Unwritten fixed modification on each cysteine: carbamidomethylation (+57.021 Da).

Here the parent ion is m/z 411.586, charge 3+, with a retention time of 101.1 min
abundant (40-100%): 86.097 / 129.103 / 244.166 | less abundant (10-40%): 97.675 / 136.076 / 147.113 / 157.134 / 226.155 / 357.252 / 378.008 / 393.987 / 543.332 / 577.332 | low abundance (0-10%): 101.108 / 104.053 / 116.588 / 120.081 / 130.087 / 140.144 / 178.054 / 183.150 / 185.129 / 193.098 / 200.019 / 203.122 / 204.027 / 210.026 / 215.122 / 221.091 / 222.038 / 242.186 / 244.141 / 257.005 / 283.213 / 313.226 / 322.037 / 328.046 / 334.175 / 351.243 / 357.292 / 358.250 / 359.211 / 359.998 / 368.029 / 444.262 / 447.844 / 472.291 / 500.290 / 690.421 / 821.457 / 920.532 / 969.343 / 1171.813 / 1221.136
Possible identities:
1. AIKVMLGYLPK (very strong)
Matched intensity: 76%
Bonds covered: 8 of 10
Protein match: Uncharacterized protein (LtaPh_1912651, A0A640KEC3)
Stretches of unproven order: A1-I2, G7-Y8
Peak identities:
86.097: imm(L/I)
101.108: imm(K)
104.053: imm(M)
129.103: y(1)-H2O
130.087: y(1)-NH3
136.076: imm(Y)
147.113: y(1)
157.134: a(2)
185.129: b(2)
193.098: int. GY-CO
221.091: int. GY
226.155: y(2)-H2O
242.186: int. IK
244.166: y(2)
313.226: b(3)
334.175: int. LGY
357.252: y(3)
359.211: int. KVM
543.332: b(5)
577.332: y(5)
690.421: y(6)
821.457: y(7)
920.532: y(8)

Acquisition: The study covers Leishmania tarentolae and Trypanosoma cruzi cruzi. The digestion used trypsin. For these measurements the instrument was Q Exactive and fragmentation was done by HCD.